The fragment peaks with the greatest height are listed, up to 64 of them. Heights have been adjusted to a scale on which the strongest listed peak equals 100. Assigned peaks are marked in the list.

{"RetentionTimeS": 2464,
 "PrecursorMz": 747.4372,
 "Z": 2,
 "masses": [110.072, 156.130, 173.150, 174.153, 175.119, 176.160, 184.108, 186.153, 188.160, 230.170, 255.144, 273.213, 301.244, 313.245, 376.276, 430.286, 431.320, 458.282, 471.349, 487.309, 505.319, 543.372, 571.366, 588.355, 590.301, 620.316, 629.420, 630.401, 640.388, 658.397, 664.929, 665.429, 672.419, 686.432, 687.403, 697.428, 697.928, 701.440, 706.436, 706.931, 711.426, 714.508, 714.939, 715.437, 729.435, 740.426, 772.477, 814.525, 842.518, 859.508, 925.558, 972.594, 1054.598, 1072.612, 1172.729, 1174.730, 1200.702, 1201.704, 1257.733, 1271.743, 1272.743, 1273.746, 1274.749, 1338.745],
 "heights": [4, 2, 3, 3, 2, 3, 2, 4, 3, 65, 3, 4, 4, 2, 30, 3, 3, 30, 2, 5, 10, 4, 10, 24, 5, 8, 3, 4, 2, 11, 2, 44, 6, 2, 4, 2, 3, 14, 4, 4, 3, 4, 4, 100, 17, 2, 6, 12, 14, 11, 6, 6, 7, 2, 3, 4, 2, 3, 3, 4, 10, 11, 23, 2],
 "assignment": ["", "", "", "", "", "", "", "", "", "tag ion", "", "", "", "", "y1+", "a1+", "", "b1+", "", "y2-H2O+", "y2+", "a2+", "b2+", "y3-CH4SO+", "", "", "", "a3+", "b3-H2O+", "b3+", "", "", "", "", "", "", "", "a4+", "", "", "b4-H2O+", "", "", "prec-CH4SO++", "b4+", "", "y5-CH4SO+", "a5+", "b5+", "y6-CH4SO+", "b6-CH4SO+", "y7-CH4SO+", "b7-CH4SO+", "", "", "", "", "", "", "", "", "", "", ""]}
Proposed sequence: [TMT6plex]-K[Succinyl]LSAIM[Oxidation]EK[TMT6plex]
Chance of being right: 90%
Mods: a TMT 6/10/11-plex tag on the N-terminus, succinylation on K1, oxidation on M6 and a TMT 6/10/11-plex tag on K8
Precursor error: +1.5 ppm
Share of listed intensity explained: 65%
Backbone bonds with an ion: 7 of 7
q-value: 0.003
Protein match: Adenylate kinase isoenzyme 1 (Ak1, Q9R0Y5)
Protein positions: 56-63
Species: Mus musculus
Measured neutral mass: 1492.860 Da
Stretches of unproven order: none

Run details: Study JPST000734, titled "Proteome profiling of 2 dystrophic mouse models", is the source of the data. The sample under study is from Mus musculus. Conditions of this sample: strain: C57BL/6 background; material: tibialis anterior muscle; health: mixed: healthy and Duchenne muscular dystrophy models; time: 16 weeks of age; multiplexed genotypes: wild type, mdx, mdx52 (3 mice each); fraction: IEF fraction 54. Peptides were generated by digestion with trypsin. MS instrument: Q Exactive | fragmentation: HCD.